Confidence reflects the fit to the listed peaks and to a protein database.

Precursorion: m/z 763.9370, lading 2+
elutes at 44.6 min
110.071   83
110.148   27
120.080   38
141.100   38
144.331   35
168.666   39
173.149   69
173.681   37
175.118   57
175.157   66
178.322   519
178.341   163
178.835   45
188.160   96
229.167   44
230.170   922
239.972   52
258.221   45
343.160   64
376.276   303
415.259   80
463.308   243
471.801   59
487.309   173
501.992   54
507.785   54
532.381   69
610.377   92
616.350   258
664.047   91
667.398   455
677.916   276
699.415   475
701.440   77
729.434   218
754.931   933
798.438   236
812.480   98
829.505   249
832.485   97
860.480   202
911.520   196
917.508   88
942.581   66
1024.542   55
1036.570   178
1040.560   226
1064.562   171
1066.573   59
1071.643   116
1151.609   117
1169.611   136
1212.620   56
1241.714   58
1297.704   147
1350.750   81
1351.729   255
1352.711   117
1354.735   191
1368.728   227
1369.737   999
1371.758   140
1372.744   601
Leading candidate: EK[TMT6plex]ELMGFSK[TMT6plex] (prob. 0.99)
Elemental formula: C63[13C]8H117N13[15N]2O19S; Precursor mass error: +0.9 ppm; Backbone bonds with an ion: 8 of 8; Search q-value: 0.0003; From protein: Structural maintenance of chromosomes protein 4 (SMC4, Q9NTJ3); Position in protein: 482-490; Observed mass: 1525.859 Da; Order not shown by the fragments: none
Fragment ions: [(376.276, "y1"), (463.308, "y2"), (610.377, "y3"), (667.398, "y4"), (798.438, "y5"), (911.520, "y6"), (1040.560, "y7"), (699.415, "y8^2"), (487.309, "b2"), (616.350, "b3"), (729.434, "b4"), (860.480, "b5"), (1064.562, "b7"), (1151.609, "b8"), (701.440, "a4"), (832.485, "a5"), (1036.570, "a7"), (754.931, "prec-18^2"), (120.080, "immonium F"), (230.170, "intact tag")]

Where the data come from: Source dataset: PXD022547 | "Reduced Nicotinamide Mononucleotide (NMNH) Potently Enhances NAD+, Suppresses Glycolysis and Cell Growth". Biological source: Homo sapiens. Recorded for this sample: material: cultured cells. Digestion of the proteins employed trypsin. The measurements used Orbitrap Fusion Lumos as the mass spectrometer and HCD for fragmentation.